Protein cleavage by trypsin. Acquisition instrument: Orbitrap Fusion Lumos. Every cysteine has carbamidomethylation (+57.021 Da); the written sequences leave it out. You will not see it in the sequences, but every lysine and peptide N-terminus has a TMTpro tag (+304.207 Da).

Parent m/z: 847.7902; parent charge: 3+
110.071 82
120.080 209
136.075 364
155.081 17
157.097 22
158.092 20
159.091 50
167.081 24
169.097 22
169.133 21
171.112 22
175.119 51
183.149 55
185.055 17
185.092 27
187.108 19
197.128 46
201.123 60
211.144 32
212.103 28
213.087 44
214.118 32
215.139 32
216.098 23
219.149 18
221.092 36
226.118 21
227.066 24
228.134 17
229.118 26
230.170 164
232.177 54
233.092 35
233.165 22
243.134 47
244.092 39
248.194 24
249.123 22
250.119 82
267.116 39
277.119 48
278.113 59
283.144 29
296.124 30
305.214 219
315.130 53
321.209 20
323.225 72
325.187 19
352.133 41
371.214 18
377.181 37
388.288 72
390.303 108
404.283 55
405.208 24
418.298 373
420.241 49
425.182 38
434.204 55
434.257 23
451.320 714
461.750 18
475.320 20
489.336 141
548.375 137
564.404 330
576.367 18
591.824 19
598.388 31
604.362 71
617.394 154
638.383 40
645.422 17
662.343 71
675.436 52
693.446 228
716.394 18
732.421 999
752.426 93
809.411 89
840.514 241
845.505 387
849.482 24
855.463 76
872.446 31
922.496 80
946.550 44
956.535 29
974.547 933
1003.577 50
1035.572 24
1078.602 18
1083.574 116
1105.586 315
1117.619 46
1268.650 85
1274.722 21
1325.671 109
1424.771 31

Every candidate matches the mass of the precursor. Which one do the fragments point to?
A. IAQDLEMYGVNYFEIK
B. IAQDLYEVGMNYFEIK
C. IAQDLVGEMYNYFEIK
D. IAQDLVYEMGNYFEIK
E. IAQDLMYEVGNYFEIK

Best fit: A

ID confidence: firm, 99%
Annotation: 451.320 = y1 +K, 564.404 = y2 +I, 693.446 = y3 +E, 840.514 = y4 +F, 1003.577 = y5 +Y, 1117.619 = y6 +N, 418.298 = b1 +I, 489.336 = b2 +A, 617.394 = b3 +Q, 732.421 = b4 +D, 845.505 = b5 +L, 974.547 = b6 +E, 1105.586 = b7 +M, 1268.650 = b8 +Y, 1325.671 = b9 +G, 675.436 = y3-H2O, 956.535 = b6-H2O, 390.303 = a1, 946.550 = a6, 157.097 = int(GV), 201.123 = int(DL-CO), 214.118 = int(VN), 215.139 = int(LE-CO), 216.098 = int(QD-CO), 221.092 = int(YG), 229.118 = int(DL), 243.134 = int(LE), 244.092 = int(QD), 249.123 = int(FE-CO), 250.119 = int(NY-CO), 277.119 = int(FE), 278.113 = int(NY), 315.130 = int(AQD), 352.133 = int(MYG), 377.181 = int(VNY), 425.182 = int(NYF), 434.204 = int(YGVN), 120.080 = Imm-F, 136.075 = Imm-Y, 305.214 = tag ion